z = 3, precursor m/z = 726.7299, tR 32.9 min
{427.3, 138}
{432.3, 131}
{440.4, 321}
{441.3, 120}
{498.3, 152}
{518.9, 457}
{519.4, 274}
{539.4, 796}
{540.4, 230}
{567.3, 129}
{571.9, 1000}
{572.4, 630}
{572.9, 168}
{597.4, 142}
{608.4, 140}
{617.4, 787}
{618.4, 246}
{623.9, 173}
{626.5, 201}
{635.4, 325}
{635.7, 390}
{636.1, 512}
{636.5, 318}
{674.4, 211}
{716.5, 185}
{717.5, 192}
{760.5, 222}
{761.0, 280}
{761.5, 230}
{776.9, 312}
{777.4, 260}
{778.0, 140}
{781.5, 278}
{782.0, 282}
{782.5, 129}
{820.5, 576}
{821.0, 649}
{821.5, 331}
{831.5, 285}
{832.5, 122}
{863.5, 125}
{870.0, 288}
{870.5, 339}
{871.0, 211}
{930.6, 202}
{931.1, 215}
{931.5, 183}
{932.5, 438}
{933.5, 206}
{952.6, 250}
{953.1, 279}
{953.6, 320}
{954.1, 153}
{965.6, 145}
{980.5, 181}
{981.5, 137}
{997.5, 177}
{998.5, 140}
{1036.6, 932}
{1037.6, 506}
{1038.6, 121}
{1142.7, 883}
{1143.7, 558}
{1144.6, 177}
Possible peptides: {"VALGVVSPQNAPITDVGQLDGK": "strong"}
Precursor error: -0.6 ppm
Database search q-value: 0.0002
Protein match: Extracellular solute-binding protein, family 3 (Blon_0747, B7GPX1)
Species: Bifidobacterium longum
Residues the ladder does not order: V1-V5, P8-N10, G17-Q18, D20-K22
Annotation:
ion	m/z
y4	432.3
b5	440.4
b5 13C	441.3
b11²⁺	518.9
b6	539.4
b6 13C	540.4
b12²⁺	567.3
y11²⁺	571.9
b7-H2O	608.4
y6	617.4
y6 13C	618.4
b13²⁺	623.9
b7	626.5
b14²⁺	674.4
y7	716.5
y15²⁺	776.9
b16²⁺	781.5
y16²⁺	820.5
y8	831.5
y8 13C	832.5
y17²⁺	870.0
b19²⁺	930.6
y9	932.5
y9 13C	933.5
b10	965.6
b11	1036.6
b11 13C	1037.6
y11	1142.7
y11 13C	1143.7

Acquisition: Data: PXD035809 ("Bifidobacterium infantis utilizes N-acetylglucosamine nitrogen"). Organisms in this study: Bifidobacterium longum subsp. infantis and Bifidobacterium longum subsp. infantis ATCC 15697 = JCM 1222 = DSM 20088. The sample: strain: ATCC 15697 (UMA 272); material: cells; medium: modified MRS with L-cysteine 0.03% only; time: mid-exponential phase. Proteolysis: trypsin. The peptides were measured on Orbitrap Fusion. Fragment m/z values are accurate only to about 0.5.